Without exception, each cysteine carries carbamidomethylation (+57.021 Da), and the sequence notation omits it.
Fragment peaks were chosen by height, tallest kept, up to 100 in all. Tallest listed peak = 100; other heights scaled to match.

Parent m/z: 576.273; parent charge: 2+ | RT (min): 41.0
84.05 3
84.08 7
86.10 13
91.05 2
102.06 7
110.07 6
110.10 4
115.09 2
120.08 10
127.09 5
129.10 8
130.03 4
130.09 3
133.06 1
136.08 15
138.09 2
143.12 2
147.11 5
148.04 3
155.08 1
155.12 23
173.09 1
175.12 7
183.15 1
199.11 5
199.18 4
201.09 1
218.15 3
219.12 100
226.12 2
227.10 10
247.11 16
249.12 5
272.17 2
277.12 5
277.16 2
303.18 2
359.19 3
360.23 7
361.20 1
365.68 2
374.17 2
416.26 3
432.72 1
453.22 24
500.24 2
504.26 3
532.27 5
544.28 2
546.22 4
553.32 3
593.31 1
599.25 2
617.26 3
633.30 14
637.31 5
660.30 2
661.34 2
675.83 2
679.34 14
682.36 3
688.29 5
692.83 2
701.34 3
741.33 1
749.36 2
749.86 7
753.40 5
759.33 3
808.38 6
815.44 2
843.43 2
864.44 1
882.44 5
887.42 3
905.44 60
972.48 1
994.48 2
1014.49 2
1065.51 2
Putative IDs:
1) M[+15.9949]VPEFGDAAAK	confident
Formula: C50H78N12O17S; Theoretical neutral mass: 1150.5329 Da; Share of listed intensity explained: 61%; Backbone bonds with an ion: 7 of 10; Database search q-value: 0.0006; Precursor neutral mass: 1150.531 Da
Assignments: 84.05 [immonium E-H2O]; 84.08 [immonium K-NH3]; 102.06 [immonium E]; 120.08 [immonium F]; 129.10 [y1-H2O]; 130.09 [y1-NH3]; 147.11 [y1]; 199.11 [int(PE-CO)]; 218.15 [y2]; 219.12 [a2]; 227.10 [int(PE)]; 247.11 [b2]; 249.12 [int(EF-CO)]; 277.12 [int(EF)]; 360.23 [y4]; 374.17 [int(PEF)]; 453.22 [y9++]; 532.27 [y6]; 544.28 [parent-CH4SO++]; 546.22 [int(PEFGD)]; 617.26 [int(PEFGDA)]; 679.34 [y7]; 808.38 [y8]; 887.42 [y9-H2O]; 905.44 [y9]

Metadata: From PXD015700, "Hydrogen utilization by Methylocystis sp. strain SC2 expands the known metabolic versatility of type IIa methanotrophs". The biological material was derived from Methylocystis hydrogenophila. Sample details: strain: SC2; material: cells. The peptides come from proteins digested with trypsin. Run on Q Exactive.